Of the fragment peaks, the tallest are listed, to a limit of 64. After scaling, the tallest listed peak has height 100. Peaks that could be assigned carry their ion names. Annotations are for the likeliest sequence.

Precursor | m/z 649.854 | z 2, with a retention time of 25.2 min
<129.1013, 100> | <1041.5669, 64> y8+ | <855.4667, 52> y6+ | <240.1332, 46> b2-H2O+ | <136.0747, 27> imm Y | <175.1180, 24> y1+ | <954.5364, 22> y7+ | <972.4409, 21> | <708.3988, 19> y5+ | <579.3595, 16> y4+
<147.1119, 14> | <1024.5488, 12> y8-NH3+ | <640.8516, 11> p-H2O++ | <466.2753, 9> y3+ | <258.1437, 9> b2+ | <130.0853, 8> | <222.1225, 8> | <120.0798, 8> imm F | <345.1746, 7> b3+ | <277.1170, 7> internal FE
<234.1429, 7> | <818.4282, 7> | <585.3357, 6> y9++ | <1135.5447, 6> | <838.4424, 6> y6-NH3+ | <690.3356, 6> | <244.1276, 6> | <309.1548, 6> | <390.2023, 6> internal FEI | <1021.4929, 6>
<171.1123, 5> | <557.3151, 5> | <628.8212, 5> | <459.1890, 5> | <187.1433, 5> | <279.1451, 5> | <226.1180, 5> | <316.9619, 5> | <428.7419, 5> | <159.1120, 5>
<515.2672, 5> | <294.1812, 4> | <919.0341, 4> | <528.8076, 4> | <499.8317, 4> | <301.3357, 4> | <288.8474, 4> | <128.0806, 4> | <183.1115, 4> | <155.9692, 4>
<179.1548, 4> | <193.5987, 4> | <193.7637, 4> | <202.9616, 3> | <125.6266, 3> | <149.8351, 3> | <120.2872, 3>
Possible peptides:
1. EKSVFEIYKR - 0.99
Modified residues: none
Monoisotopic mass: 1297.7030 Da
Backbone bonds with an ion: 8 of 9
Source protein: NH(3)-dependent NAD(+) synthetase (Fjoh_1792, A5FJ01)
Location: 237-246
Measured neutral mass: 1297.693 Da

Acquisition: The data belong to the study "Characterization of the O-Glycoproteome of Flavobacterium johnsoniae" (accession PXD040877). Sample species: Flavobacterium johnsoniae UW101. Cells fractionated into membrane, soluble and culture fluid; SDS-PAGE, 12 gel bands excised, in-gel trypsin digestion; label-free LC-MS/MS on Orbitrap Fusion Lumos. Sample details: strain: UW101; material: soluble fraction; extract: SDS-PAGE gel bands, trypsin digest. Enzyme used for proteolysis: trypsin. For these measurements the instrument was Orbitrap Fusion Lumos.